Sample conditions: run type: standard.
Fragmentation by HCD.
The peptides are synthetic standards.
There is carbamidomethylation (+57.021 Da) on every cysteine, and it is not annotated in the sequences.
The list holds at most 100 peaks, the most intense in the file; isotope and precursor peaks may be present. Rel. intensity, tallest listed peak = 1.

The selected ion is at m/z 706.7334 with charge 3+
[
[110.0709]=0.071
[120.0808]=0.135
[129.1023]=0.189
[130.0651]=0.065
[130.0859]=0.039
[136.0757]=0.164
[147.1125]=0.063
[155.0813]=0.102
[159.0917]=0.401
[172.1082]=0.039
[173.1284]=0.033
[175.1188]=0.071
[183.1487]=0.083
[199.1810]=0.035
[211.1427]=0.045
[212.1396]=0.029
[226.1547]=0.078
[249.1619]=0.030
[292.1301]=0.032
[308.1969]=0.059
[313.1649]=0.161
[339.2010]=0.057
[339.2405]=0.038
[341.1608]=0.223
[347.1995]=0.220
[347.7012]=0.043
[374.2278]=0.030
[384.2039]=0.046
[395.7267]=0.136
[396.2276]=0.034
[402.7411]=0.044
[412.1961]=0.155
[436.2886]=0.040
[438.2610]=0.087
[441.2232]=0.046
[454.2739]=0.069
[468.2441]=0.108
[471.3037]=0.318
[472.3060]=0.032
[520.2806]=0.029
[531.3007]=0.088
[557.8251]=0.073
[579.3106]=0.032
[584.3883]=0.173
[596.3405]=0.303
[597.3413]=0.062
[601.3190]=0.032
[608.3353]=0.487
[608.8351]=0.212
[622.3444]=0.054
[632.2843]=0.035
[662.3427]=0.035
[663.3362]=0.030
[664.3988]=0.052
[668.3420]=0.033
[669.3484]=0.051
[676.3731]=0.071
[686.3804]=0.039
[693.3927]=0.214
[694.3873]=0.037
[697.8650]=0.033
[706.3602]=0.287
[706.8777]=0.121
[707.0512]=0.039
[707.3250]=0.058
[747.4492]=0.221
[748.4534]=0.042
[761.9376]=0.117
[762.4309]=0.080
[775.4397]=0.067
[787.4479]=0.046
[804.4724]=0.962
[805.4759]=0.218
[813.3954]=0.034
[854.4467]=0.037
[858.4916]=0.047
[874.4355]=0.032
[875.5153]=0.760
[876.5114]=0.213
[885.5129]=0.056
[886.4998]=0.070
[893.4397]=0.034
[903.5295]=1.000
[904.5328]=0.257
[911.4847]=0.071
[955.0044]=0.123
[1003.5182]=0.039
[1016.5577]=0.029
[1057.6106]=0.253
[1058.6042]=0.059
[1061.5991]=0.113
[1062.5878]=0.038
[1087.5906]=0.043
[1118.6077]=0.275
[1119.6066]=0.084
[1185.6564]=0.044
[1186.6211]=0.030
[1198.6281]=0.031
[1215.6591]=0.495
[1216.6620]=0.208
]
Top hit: KPLQEPPIPGWAGYLPRAK
P(correct): 0.99
Modifications: none
Calculated mass: 2117.1786 Da
Precursor error: -0.1 ppm
Matched intensity: 80%
Cleavages seen: 14 of 18
Precursor neutral mass: 2117.178 Da
Order not shown by the fragments: K1-P2, Q4-E5, P16-A18
Fragment ions: 903.5295 -> b8+, 804.4724 -> y7+, 875.5153 -> y8+, 1215.6591 -> y11+, 608.3353 -> y11++, 159.0917 -> imm W, 471.3037 -> y4+, 596.3405 -> b5+, 1118.6077 -> y10+, 904.5328 -> b8+ 13C, 1057.6106 -> b10+, 341.1608 -> int PGW, 747.4492 -> y6+, 347.1995 -> b6++, 805.4759 -> y7+ 13C, 693.3927 -> b6+, 876.5114 -> y8+ 13C, 608.8351 -> y11++ 13C, 1216.6620 -> y11+ 13C, 129.1023 -> y1-H2O+, 584.3883 -> y5+, 136.0757 -> imm Y, 412.1961 -> int PGWA, 395.7267 -> b7++, 761.9376 -> y14++, 1061.5991 -> y9+, 468.2441 -> int PLQE, 155.0813 -> int PG, 531.3007 -> y9++, 438.2610 -> y8++, 1119.6066 -> y10+ 13C, 183.1487 -> int PL-CO, 226.1547 -> b2+, 676.3731 -> b6-NH3+, 886.4998 -> b8-NH3+, 454.2739 -> y4-NH3+, 147.1125 -> y1+, 597.3413 -> b5+ 13C, 308.1969 -> int PPI, 339.2010 -> int PLQ, 885.5129 -> b8-H2O+, 622.3444 -> b11++, 858.4916 -> y8-NH3+, 787.4479 -> y7-NH3+, 211.1427 -> int PL, 402.7411 -> y7++, 347.7012 -> b6++ 13C, 748.4534 -> y6+ 13C, 130.0859 -> y1-NH3+, 686.3804 -> b13++, 339.2405 -> b3+, 632.2843 -> int PGWAGY, 396.2276 -> b7++ 13C, 579.3106 -> b5-NH3+, 292.1301 -> int AGY, 472.3060 -> y4+ 13C, 1198.6281 -> y11-NH3+, 374.2278 -> y6++